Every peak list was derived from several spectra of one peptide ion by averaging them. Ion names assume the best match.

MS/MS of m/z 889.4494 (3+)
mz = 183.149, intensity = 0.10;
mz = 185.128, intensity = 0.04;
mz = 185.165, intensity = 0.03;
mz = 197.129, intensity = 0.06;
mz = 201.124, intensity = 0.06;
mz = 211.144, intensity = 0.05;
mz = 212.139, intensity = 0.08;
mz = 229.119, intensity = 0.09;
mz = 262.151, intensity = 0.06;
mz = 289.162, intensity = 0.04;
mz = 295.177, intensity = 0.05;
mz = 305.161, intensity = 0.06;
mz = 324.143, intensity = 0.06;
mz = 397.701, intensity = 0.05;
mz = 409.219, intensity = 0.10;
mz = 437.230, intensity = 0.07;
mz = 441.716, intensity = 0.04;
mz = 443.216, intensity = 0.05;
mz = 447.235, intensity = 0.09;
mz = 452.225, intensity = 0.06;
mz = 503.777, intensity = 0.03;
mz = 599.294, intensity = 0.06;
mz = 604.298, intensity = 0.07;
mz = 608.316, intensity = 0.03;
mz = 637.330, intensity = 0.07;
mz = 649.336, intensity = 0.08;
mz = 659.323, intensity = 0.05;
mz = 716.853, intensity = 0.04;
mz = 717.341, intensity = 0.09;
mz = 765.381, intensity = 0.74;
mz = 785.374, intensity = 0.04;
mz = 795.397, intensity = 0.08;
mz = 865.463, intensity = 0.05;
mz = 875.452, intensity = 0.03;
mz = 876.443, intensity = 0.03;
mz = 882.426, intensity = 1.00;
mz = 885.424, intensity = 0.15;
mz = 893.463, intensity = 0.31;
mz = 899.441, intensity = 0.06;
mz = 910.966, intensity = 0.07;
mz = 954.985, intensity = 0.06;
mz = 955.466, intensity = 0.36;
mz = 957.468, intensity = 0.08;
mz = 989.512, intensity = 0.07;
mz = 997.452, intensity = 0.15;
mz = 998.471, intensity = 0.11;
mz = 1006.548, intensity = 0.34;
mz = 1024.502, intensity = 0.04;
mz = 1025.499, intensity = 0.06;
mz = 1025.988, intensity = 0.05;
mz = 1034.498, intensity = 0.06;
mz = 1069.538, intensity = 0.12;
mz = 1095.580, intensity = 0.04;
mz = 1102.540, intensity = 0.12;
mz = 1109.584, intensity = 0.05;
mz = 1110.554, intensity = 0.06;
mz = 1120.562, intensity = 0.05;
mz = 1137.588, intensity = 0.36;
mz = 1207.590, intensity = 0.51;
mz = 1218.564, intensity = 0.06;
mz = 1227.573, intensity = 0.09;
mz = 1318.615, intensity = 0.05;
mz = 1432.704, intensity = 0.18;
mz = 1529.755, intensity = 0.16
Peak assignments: {"internal PI-CO": 183.15, "internal ID-CO": 201.12, "internal PI": 211.14, "internal ID": 229.12, "y3": 289.16, "b2": 324.14, "b6(2+)": 397.70, "b3": 437.23, "y7(2+)": 441.72, "b7(2+)": 447.24, "y4": 452.23, "b8(2+)": 503.78, "y5": 599.29, "y10(2+)": 604.30, "y11-H2O(2+)": 659.32, "y12(2+)": 716.85, "y13(2+)": 765.38, "y6": 785.37, "a7": 865.46, "b7-H2O": 875.45, "b7-NH3": 876.44, "y7": 882.43, "b7": 893.46, "b8-NH3": 989.51, "y8": 997.45, "y8 13C": 998.47, "b8": 1006.55, "a9": 1109.58, "b9-NH3": 1120.56, "b9": 1137.59, "y10": 1207.59, "y11-NH3": 1318.62, "y12": 1432.70, "y13": 1529.76}
Interpretation: WHLTQQVIMPPQPIDPWFYGGR [secure]
Chemical formula: C127H180N32O30S | Calculated monoisotopic mass: 2665.3264 Da | Share of listed intensity explained: 68% | Bond coverage: 14 of 21 | Taxon: Escherichia coli

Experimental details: The sample was sourced from Escherichia coli. Ions fragmented via HCD.